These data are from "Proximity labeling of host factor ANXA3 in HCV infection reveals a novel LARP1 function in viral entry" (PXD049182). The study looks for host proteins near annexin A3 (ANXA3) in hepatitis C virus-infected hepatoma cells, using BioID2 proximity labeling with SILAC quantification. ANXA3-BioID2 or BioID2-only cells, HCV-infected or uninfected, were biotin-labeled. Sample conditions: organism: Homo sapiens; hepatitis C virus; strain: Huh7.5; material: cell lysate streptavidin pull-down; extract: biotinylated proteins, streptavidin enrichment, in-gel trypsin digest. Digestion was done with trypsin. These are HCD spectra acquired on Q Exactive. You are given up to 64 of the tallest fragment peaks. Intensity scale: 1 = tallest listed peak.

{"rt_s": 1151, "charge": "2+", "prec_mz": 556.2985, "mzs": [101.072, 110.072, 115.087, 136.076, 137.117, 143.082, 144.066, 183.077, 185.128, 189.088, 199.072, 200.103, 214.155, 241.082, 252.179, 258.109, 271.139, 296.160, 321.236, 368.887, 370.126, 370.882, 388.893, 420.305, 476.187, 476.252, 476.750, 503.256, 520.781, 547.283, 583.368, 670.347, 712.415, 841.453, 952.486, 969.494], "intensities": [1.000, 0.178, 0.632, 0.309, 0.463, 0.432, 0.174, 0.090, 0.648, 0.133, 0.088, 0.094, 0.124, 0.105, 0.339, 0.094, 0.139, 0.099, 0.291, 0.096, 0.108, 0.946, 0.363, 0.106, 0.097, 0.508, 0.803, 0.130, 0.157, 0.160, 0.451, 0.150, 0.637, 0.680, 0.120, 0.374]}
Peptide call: AAQEEYVK[Label:13C(6)15N(2)]R[Label:13C(6)15N(4)]
Posterior probability: 99%
Alternative assignments: none in contention
Molecular formula: C35[13C]12H76N8[15N]6O16
Monoisotopic mass: 1110.5788 Da
Mass error: +3.2 ppm
Share of listed intensity explained: 63%
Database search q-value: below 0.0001
Neutral mass: 1110.582 Da
Stretches of unproven order: none
Fragment assignments:
imm Q	101.072
a2	115.087
imm Y	136.076
b2	143.082
y1	185.128
int. AQ	200.103
int. QE	258.109
b3	271.139
y2	321.236
y3	420.305
y7-H2O++	476.252
y7-NH3++	476.750
y8++	520.781
y4	583.368
y5	712.415
y6	841.453
y7-NH3	952.486